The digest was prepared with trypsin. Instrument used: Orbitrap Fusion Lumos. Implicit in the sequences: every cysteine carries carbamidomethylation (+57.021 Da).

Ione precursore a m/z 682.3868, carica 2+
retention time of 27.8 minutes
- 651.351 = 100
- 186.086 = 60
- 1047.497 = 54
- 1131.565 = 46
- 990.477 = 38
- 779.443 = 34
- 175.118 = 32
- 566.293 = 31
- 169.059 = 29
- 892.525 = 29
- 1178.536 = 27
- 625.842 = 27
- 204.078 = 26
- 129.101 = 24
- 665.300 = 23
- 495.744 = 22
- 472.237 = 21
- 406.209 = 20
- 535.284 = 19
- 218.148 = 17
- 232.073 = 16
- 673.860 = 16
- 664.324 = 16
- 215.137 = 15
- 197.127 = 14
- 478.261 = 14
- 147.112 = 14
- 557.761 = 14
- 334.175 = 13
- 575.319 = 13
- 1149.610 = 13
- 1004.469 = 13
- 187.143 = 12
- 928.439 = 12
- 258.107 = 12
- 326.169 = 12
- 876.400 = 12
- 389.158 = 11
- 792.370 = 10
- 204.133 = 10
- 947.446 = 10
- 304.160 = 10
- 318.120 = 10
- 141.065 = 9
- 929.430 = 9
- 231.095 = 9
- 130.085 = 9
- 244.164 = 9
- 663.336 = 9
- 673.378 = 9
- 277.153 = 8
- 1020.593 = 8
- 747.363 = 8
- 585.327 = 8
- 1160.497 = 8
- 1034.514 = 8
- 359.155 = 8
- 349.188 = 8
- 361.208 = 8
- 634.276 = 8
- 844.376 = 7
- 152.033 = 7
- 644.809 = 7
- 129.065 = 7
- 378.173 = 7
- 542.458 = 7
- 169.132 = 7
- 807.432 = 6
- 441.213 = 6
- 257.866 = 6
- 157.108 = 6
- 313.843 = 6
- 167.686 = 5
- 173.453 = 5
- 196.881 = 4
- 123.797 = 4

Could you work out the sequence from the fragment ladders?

For the precursor at m/z 682.3868 in charge state 2+, the neutral mass is 1362.759 Da.

From a start of water plus a proton (19.018), the y ions read from the C-terminal end:
y1 175.118: +156.100 = R
y2 304.160: +129.042 = E
y3 441.213: +137.053 = H
y5 651.351: +210.138 = a mass that would fit L/I + P
y6 779.443: +128.092 = K
y7 892.525: +113.082 = L/I
y8 1020.593: +128.068 = Q
Last y -> MH+ (whole peptide): 343.17 = an open gap

b ladder, read from the N-terminal end, beginning with a proton (1.007):
b2 215.137: +214.130 = a mass that would fit L/I + T
b4 472.237: +257.100 = a mass that would fit A + W, or C(+57.02) + P, or E + Q
b5 585.327: +113.090 = L/I

Joining the ladders at b 215.137 and y 1020.593: 129.04 = E

So far the sequence reads (214.130 Da)EQLK(210.138 Da)HER, with masses in place of the unread parts. Any L could be I.

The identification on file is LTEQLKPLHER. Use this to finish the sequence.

LT weighs 214.132, for the gap of 214.130.
PL weighs 210.137, for the gap of 210.138.
Calculated mass 1362.762 Da; observed 1362.759 Da.

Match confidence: 99%
Annotation:
* 651.351 = y5
* 779.443 = y6
* 175.118 = y1
* 892.525 = y7
* 625.842 = y10++
* 472.237 = b4
* 673.860 = precursor-NH3++
* 215.137 = b2
* 197.127 = b2-H2O
* 575.319 = y9++
* 1149.610 = y9
* 187.143 = a2
* 326.169 = b3-H2O
* 304.160 = y2
* 673.378 = precursor-H2O++
* 1020.593 = y8
* 585.327 = b5
* 359.155 = TEQ internal
* 441.213 = y3
* 157.108 = y1-H2O
Apparently also in the isolation window: GQMGPTEQGPYAK (2+), giving y1 147.112, b2 186.086, y2 218.148, y4 478.261, y5 535.284, y9 990.477, y10 1047.497, y11 1178.536